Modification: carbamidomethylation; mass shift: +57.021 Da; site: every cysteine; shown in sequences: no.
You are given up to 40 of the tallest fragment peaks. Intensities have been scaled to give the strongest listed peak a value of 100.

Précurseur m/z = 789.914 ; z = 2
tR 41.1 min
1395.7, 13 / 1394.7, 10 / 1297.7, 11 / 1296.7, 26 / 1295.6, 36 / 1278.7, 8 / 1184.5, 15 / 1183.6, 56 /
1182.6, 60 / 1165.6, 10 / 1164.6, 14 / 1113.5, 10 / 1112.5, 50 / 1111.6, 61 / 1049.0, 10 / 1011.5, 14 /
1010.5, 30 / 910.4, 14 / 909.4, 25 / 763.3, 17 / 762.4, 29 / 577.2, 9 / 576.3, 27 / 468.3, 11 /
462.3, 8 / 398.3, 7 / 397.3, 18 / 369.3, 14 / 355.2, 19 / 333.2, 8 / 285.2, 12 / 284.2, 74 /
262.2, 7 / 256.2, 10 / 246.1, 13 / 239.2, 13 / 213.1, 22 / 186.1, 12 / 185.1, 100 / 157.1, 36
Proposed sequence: AIVLATTFWNEADK
Estimated confidence: 0.99
Modifications: none; Theoretical neutral mass: 1577.8090 Da; Protein's organism: Nitrosopumilus maritimus; Observed mass: 1577.813 Da; Residues the ladder does not order: A1-I2, D13-K14
Peak assignments:
y2: 262.2
y3: 333.2
y4: 462.3
y5: 576.3
y6: 762.4
y7: 909.4
y8: 1010.5
y9: 1111.6
y10: 1182.6
y11: 1295.6
y12: 1394.7
b2: 185.1
b3: 284.2
b4: 397.3
b5: 468.3
y10-H2O: 1164.6
y11-NH3: 1278.7
a2: 157.1
a3: 256.2
a4: 369.3
y5 iso1: 577.2
y6 iso1: 763.3
y7 iso1: 910.4
y8 iso1: 1011.5
y9 iso1: 1112.5
y10-H2O iso1: 1165.6
y10 iso1: 1183.6
y11 iso1: 1296.7

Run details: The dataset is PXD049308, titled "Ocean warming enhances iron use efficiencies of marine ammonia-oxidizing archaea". This sample is of Nitrosopumilus maritimus SCM1 origin. For digestion, trypsin was used. Analysis was carried out on Orbitrap Fusion. Low-resolution MS/MS; allow 0.5 m/z on fragment masses.